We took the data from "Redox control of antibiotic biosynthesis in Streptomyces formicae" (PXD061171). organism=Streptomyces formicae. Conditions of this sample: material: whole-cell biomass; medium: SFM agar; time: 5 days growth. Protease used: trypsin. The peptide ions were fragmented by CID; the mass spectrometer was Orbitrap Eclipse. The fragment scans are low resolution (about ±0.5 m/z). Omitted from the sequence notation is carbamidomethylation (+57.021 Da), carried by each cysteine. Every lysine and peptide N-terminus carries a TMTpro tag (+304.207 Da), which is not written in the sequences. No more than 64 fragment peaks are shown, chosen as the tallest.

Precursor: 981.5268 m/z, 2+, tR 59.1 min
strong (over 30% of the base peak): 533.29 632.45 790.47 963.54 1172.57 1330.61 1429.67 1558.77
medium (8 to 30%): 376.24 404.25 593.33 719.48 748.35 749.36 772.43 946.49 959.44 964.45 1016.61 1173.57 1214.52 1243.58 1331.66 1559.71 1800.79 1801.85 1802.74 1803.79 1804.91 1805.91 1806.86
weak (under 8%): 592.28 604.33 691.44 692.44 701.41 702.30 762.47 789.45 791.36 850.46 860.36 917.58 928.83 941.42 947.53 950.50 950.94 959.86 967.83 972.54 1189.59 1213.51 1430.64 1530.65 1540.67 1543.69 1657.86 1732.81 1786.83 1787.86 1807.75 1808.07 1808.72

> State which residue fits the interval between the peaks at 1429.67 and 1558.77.
The residue mass of glutamate (E) is 129.04, which matches the gap of 129.10.

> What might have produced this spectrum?
VEVSAPEGVTQETVGR
Reliability: high, 99%

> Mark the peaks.
a1 376.24; b1 404.25; b2 533.29; a3 604.33; b3 632.45; a4 691.44; b4-H2O 701.41; b4 719.48; a5 762.47; b5-H2O or y7-H2O 772.43; b5 or y7 790.47; y9 946.49; y9 M+1 947.53; parent-H2O 2+ 972.54; b7 1016.61; y11 1172.57; y11 M+1 1173.57; y12 1243.58; y13 1330.61; y13 M+1 1331.66; y14 1429.67; y14 M+1 1430.64; b12 1530.65; y15-H2O 1540.67; y15 1558.77; y15 M+1 1559.71

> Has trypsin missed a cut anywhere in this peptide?
None were missed.

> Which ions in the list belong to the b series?
b1, b2, b3, b4, b7 and b12.

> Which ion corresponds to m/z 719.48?
m/z 719.48, ion b4, the first 4 residues (VEVS), charge 1+.

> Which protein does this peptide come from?
Iron-sulfur cluster assembly protein SufD (KY5_1845c, A0A291Q5V2), residues 74 to 89.